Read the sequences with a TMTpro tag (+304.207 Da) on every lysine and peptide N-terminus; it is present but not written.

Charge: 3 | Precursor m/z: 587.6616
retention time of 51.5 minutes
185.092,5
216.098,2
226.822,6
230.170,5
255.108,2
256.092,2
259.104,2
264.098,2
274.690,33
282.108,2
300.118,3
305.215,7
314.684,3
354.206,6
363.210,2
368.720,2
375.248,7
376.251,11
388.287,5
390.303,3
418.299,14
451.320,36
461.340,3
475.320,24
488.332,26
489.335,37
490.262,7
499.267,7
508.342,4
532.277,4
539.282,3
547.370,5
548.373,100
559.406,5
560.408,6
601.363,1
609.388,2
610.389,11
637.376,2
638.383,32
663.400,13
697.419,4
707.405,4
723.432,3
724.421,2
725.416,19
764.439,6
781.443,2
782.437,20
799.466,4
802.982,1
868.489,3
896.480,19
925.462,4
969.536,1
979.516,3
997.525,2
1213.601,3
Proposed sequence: LGYSGNTTDPK (0.99)
Modified residues: only the fixed ones; Elemental formula: C65[13C]14H127N15[15N]4O25; Mass error: +1.6 ppm; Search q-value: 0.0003; Precursor neutral mass: 1759.963 Da
Peak identities:
548.37,y2
451.32,y1
274.69,y2++
638.38,b3
475.32,b2
782.44,b5
896.48,b6
725.42,b4
418.30,b1
663.40,y3
610.39,a3
305.22,whole tag
707.41,b4-H2O
697.42,a4
868.49,a6
390.30,a1
1213.60,b9
979.52,b7-H2O
259.10,int SGN
216.10,int NT
997.53,b7
969.54,a7

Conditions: Proteins were cut into peptides with trypsin. The experiment used Orbitrap Fusion Lumos as its mass spectrometer.